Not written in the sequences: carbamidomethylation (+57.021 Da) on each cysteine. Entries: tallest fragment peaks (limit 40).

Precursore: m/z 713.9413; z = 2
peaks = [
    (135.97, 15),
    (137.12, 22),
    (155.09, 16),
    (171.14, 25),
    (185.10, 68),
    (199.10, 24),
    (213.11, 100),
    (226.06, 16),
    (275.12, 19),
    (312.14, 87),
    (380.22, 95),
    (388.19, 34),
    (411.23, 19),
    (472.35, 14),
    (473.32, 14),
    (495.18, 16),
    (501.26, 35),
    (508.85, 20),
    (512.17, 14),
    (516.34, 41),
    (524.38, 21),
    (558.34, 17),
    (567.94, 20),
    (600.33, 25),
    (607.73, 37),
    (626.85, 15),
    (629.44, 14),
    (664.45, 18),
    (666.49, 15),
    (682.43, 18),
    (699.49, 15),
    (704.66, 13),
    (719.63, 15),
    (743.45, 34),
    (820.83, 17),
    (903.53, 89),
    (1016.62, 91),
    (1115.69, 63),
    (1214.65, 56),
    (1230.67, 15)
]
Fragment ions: 155.09: y1 | 380.22: y3 | 516.34: y4 | 629.44: y5 | 743.45: y6 | 903.53: y7 | 1016.62: y8 | 508.85: y8++ | 1115.69: y9 | 558.34: y9++ | 1214.65: y10 | 607.73: y10++ | 213.11: b2 | 312.14: b3 | 411.23: b4 | 524.38: b5 | 137.12: y1-H2O | 185.10: a2
Top hit: LVVVLCNLK(+8)PQK(+8)
Match probability: 99%
Runners-up: none close
PTMs: a heavy SILAC label on K9 and a heavy SILAC label on K12; Precursor error: -2.2 ppm; Matched intensity: 68%; Bonds covered: 9 of 11; Protein: Tyrosine--tRNA ligase, cytoplasmic (YARS1, P54577); Organism: Homo sapiens; Precursor neutral mass: 1425.868 Da; Order not shown by the fragments: L1-V2, P10-Q11

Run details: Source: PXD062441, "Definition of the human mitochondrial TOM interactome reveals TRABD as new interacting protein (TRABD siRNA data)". The sample was prepared from Homo sapiens. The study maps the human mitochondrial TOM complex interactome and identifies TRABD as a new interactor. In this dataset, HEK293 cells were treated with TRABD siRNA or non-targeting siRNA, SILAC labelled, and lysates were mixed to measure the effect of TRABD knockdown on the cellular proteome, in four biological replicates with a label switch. The sample: strain: HEK293 Flp-In T-REx; material: whole cell lysate; medium: SILAC DMEM high glucose with 10% dialyzed FBS; time: 72 h after siRNA transfection; silac mix: TRABD siRNA versus non-targeting siRNA. Proteins were proteolysed with trypsin. For these measurements the instrument was Orbitrap Ascend and fragmentation was done by HCD. Expect fragment mass errors of up to 0.5 m/z.